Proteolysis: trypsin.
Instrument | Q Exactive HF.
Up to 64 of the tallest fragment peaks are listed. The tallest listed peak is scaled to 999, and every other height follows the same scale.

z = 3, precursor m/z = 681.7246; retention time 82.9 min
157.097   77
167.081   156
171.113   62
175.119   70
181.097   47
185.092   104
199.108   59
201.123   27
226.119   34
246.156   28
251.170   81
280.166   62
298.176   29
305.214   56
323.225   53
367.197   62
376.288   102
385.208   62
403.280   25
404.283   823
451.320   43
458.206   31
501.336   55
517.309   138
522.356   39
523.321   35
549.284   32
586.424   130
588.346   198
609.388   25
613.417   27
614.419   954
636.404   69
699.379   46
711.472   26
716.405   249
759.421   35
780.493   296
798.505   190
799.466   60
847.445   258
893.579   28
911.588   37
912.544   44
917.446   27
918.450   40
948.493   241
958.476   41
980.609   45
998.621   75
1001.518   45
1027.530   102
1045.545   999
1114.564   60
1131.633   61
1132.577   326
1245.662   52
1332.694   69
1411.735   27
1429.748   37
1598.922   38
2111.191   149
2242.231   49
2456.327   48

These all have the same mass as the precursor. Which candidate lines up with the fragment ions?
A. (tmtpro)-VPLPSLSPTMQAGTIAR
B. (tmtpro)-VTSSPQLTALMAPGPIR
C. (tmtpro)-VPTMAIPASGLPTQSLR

(tmtpro)-VPLPSLSPTMQAGTIAR (A).

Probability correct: 0.99
Annotated peaks:
* 157.10 = int. PS-CO
* 167.08 = int. PS-H2O
* 171.11 = int. PT-CO
* 175.12 = y1
* 181.10 = int. PT-H2O
* 185.09 = int. PS
* 199.11 = int. PT
* 201.12 = int. SL
* 246.16 = y2
* 280.17 = int. LPS-H2O
* 298.18 = int. LPS
* 305.21 = cleaved tag
* 376.29 = a1
* 385.21 = int. PSLS
* 404.28 = b1
* 458.21 = int. PTMQ
* 501.34 = b2
* 517.31 = y5
* 586.42 = a3
* 588.35 = y6
* 614.42 = b3
* 699.38 = y7-NH3
* 711.47 = b4
* 716.41 = y7
* 780.49 = b5-H2O
* 798.51 = b5
* 847.45 = y8
* 893.58 = b6-H2O
* 911.59 = b6
* 948.49 = y9
* 980.61 = b7-H2O
* 998.62 = b7
* 1027.53 = y10-H2O
* 1045.55 = y10
* 1114.56 = y11-H2O
* 1132.58 = y11
* 1245.66 = y12
* 1332.69 = y13
* 1411.74 = y14-H2O
* 1429.75 = y14